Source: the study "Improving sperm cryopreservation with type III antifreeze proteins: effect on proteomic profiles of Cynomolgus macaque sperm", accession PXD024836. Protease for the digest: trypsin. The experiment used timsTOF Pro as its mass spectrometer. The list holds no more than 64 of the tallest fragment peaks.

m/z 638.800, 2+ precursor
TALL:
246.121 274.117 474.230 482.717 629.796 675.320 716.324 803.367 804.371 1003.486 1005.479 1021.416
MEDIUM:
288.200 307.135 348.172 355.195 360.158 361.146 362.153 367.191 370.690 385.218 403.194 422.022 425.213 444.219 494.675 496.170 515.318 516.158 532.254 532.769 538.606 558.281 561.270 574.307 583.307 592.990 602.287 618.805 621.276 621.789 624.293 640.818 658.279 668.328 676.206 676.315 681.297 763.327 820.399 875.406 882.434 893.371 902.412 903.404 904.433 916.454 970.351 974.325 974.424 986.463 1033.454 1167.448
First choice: unassigned
Precursor neutral mass: 1275.585 Da